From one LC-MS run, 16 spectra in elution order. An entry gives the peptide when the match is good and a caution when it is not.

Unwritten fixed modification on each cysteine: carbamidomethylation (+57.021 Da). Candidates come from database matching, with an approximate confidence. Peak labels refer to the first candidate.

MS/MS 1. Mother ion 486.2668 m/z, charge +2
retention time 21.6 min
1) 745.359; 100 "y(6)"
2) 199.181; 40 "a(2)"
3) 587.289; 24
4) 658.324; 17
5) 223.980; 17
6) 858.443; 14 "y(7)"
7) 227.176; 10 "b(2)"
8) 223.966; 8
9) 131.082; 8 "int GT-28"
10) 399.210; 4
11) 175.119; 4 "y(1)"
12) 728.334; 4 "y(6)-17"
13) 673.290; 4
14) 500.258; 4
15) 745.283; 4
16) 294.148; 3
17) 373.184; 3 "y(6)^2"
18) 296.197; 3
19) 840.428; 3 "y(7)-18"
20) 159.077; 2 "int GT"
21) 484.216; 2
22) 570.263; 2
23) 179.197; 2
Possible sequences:
* LIWEGTPR 0.30

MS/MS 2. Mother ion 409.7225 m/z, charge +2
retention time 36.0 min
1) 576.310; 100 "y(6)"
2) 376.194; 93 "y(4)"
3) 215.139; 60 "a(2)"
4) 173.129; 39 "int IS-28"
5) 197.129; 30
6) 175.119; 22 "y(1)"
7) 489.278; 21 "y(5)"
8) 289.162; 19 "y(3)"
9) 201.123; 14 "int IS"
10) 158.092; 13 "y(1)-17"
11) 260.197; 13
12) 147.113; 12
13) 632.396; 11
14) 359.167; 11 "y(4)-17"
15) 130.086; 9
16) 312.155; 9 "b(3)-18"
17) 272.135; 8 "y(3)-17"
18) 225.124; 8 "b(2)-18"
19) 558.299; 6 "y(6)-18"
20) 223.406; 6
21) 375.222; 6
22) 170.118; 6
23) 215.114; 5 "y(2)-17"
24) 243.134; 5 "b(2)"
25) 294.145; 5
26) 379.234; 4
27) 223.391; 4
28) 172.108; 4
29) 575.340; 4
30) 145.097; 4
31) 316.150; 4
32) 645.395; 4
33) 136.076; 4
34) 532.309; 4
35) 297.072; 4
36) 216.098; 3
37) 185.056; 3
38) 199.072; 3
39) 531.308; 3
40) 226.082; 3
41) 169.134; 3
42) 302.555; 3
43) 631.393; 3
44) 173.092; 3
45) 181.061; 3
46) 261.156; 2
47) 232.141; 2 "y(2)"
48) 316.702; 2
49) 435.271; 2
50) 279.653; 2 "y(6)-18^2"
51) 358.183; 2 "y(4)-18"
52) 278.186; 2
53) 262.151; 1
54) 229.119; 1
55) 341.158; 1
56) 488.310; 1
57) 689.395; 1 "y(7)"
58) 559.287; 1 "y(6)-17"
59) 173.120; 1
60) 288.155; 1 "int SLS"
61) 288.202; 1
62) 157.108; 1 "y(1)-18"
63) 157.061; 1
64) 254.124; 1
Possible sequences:
* EISLSGGR 0.99

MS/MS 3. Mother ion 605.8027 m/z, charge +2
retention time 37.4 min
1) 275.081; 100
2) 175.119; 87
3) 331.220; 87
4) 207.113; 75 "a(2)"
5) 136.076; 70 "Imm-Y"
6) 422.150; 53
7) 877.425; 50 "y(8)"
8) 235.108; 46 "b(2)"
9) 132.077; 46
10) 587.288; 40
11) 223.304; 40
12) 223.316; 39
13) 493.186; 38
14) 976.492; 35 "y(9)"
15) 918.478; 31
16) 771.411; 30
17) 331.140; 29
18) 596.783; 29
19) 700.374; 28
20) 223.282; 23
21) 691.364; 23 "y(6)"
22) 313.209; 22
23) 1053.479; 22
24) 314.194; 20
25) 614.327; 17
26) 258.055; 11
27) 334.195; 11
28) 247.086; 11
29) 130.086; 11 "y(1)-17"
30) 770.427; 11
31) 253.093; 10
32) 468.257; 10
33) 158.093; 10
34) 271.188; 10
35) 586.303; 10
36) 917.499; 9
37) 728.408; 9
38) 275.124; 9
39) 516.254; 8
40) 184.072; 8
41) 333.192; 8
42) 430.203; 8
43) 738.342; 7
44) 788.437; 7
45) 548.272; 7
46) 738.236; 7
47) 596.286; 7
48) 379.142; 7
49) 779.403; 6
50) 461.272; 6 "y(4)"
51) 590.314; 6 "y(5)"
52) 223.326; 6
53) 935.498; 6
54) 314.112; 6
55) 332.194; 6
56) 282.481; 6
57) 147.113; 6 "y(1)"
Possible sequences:
* AYVGETESNLK 0.90

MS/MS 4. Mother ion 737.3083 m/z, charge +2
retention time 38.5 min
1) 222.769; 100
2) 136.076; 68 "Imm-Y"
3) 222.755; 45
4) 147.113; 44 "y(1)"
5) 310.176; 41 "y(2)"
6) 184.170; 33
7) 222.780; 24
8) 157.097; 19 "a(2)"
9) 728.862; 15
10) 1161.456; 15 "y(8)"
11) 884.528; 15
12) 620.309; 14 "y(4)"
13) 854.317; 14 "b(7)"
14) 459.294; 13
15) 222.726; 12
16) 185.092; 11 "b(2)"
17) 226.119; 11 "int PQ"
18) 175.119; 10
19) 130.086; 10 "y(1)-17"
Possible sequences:
* SPQECHDFYYK 0.90

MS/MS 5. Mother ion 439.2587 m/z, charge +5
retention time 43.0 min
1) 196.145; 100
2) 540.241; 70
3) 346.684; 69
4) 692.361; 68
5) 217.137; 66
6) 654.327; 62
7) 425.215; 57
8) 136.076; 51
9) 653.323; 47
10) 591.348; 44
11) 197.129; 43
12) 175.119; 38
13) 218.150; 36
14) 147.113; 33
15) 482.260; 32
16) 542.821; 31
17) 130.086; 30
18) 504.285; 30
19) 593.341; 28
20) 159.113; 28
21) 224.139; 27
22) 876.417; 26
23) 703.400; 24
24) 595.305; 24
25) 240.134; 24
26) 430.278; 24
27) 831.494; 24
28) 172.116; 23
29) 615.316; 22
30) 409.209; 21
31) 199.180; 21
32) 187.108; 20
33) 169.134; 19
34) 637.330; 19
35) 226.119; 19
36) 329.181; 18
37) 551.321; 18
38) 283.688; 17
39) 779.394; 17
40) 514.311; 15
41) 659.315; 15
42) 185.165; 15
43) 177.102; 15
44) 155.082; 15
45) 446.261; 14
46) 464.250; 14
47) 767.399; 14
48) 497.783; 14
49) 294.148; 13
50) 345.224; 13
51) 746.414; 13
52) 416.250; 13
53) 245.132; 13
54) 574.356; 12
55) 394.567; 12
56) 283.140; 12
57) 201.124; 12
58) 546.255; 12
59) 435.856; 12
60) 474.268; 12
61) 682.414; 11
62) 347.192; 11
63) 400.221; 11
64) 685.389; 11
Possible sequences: none found

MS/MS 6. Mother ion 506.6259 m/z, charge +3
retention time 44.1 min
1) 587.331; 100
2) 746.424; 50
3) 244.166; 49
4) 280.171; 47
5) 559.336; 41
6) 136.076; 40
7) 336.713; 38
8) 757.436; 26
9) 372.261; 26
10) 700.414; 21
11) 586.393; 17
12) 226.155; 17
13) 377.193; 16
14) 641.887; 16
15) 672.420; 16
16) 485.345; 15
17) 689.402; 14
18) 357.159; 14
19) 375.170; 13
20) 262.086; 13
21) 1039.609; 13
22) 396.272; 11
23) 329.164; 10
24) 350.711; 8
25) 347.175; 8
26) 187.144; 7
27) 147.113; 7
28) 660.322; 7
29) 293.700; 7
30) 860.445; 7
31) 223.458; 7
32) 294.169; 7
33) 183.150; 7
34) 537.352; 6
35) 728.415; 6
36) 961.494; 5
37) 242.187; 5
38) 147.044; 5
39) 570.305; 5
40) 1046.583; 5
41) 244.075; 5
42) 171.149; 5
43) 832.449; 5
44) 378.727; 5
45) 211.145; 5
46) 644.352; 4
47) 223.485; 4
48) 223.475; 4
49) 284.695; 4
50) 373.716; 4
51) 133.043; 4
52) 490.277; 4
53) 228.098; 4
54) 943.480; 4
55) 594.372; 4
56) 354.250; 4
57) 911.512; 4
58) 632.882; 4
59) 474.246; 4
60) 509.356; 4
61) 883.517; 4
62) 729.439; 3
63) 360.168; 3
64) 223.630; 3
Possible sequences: no reliable match

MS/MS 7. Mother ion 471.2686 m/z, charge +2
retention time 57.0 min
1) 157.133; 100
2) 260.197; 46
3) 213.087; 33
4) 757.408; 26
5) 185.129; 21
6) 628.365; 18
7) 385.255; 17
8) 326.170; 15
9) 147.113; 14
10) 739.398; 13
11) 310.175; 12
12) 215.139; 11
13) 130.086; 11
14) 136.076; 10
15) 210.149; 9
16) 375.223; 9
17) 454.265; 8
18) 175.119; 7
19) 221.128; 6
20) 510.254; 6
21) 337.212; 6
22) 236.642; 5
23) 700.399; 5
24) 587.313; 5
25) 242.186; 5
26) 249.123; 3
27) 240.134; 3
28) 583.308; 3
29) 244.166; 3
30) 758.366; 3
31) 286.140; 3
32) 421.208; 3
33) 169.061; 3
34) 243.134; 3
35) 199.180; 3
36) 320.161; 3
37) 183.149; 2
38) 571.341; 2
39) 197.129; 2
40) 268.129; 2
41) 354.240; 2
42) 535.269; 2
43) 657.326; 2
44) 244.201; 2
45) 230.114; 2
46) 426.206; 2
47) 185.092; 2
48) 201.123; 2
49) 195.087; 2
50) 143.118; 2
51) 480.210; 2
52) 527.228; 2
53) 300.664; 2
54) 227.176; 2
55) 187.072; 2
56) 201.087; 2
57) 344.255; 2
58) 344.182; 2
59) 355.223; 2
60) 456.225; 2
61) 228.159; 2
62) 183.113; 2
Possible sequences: unassigned

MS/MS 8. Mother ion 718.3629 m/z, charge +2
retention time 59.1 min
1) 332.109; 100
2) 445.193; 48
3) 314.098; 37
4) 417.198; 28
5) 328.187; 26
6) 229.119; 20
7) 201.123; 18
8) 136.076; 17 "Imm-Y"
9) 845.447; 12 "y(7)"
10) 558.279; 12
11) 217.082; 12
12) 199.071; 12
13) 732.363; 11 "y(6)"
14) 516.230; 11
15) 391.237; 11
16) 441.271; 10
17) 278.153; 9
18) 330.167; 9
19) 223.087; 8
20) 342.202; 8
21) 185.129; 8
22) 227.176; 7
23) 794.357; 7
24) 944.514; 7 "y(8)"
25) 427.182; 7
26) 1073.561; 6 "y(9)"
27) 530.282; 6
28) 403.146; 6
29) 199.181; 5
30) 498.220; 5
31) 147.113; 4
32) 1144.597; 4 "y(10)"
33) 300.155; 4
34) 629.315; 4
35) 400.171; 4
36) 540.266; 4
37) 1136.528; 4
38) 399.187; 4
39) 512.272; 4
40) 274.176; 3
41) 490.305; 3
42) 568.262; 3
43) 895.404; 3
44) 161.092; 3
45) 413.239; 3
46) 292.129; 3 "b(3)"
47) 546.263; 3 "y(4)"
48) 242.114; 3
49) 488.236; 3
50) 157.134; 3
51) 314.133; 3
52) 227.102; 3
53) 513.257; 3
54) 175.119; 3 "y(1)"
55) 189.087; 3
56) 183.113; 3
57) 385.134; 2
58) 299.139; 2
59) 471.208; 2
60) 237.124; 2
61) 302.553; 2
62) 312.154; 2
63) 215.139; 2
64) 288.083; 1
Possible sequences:
* GAYAEVLSVQENR 0.90

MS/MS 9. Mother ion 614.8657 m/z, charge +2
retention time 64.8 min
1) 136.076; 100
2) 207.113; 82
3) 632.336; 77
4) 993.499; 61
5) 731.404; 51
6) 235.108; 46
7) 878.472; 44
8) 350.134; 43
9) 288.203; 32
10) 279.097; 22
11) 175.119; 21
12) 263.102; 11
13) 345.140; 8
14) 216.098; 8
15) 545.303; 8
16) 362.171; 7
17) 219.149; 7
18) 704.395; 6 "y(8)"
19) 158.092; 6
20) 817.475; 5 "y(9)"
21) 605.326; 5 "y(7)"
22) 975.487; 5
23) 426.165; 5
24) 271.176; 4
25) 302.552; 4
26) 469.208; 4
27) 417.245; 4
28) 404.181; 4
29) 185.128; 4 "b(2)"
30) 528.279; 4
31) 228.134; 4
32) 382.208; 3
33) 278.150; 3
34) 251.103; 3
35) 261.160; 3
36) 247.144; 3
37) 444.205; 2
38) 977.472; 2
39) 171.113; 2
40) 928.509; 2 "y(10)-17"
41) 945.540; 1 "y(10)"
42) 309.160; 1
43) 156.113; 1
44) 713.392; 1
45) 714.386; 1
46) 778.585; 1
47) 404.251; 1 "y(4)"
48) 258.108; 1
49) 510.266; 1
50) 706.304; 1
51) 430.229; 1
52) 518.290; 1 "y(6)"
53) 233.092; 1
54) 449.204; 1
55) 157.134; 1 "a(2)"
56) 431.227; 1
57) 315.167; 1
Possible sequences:
* LAVQLVSGGSGIK 0.75
Likely interfering peptide: AYDFVSQEIR (2+), giving 175.12 y(1); 235.11 b(2); 288.20 y(2); 350.13 b(3); 417.25 y(3); 545.30 y(4); 632.34 y(5); 731.40 y(6); 878.47 y(7); 993.50 y(8)

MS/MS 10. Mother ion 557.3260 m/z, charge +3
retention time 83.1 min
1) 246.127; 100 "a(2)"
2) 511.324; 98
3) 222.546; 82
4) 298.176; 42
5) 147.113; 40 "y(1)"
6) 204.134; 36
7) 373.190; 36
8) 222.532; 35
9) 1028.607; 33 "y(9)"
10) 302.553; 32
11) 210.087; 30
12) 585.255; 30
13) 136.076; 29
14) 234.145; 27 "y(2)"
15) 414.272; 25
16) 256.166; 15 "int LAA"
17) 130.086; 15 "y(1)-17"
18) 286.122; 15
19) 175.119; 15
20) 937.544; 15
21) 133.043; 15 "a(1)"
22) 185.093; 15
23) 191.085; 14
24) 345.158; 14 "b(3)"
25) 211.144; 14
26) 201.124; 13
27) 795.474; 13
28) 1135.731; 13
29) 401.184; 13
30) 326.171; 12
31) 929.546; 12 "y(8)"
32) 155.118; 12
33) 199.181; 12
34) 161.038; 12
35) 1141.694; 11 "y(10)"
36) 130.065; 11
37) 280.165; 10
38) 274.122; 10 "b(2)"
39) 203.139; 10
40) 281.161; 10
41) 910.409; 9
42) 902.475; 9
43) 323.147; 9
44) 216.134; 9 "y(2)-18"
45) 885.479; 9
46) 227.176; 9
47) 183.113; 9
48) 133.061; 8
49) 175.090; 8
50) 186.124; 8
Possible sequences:
* CLAALIVSRPEILSK 0.90

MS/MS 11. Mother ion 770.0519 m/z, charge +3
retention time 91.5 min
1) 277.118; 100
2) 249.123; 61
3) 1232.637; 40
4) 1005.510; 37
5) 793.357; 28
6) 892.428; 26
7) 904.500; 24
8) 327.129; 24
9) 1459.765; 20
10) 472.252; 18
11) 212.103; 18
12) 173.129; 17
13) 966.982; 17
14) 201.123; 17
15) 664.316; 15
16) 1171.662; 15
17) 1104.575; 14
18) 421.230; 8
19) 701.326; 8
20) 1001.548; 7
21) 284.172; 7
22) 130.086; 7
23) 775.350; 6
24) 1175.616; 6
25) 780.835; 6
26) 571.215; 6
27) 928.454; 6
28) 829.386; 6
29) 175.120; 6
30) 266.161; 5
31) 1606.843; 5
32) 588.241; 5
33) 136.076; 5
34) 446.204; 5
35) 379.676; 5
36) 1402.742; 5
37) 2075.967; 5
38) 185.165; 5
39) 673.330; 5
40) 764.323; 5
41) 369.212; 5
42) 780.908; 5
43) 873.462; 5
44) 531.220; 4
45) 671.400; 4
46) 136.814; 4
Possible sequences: unknown

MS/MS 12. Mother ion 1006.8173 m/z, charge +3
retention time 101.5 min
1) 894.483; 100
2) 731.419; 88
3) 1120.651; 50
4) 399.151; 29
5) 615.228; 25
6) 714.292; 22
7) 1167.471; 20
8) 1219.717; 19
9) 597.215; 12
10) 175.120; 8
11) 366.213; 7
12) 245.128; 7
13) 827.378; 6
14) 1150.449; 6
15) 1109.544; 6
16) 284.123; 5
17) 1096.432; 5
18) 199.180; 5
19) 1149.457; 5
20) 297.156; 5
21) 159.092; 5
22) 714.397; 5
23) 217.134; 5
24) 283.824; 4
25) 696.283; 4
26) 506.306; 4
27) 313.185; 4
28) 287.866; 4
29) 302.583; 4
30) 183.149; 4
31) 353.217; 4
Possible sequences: unassigned

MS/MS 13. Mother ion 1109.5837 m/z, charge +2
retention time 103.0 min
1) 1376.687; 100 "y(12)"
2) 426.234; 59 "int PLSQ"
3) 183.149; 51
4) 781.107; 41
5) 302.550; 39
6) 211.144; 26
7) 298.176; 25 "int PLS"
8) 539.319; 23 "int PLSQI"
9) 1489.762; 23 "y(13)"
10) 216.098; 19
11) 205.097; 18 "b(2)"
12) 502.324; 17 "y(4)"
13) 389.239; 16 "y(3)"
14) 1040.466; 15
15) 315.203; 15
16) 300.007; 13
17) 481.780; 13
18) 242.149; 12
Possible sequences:
* GFVPLSQISTNTNVEELLEK 0.90

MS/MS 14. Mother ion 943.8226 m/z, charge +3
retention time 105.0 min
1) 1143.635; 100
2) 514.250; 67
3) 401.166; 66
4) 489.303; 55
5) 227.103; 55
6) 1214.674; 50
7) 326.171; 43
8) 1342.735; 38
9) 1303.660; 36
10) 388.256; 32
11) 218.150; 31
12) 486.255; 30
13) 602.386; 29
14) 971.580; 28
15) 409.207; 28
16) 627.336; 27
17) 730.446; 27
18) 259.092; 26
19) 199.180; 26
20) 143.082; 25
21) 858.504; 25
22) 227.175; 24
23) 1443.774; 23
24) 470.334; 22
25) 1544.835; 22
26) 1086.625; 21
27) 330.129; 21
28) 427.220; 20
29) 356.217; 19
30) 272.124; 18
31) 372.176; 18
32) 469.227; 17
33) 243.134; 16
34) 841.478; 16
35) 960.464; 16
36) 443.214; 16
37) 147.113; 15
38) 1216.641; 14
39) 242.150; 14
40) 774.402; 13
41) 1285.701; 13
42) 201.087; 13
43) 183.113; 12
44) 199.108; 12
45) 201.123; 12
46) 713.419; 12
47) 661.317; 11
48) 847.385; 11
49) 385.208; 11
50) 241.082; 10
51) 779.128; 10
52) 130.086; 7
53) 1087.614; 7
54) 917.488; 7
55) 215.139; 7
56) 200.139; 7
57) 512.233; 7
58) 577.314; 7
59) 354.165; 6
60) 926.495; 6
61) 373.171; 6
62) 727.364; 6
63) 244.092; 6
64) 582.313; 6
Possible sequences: unknown

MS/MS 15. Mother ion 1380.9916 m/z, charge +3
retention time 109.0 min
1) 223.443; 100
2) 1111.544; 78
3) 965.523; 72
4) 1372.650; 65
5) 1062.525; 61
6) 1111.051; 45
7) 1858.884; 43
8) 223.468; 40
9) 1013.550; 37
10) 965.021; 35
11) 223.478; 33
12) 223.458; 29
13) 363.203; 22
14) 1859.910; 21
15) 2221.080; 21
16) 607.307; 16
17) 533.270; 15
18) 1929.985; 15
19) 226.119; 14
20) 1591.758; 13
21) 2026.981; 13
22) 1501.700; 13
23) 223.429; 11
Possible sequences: no peptide assigned

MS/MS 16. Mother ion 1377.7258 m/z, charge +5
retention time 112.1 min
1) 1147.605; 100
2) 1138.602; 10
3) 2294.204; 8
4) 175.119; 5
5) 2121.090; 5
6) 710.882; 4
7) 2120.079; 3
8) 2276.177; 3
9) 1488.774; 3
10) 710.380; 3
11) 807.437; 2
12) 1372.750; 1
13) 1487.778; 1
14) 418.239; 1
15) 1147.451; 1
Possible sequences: unknown

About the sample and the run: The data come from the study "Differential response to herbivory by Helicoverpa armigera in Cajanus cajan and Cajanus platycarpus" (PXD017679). The sample was sourced from Cajanus cajan. Conditions of this sample: material: leaf. Proteolysis was carried out with trypsin. Instrument for these spectra: Q Exactive HF.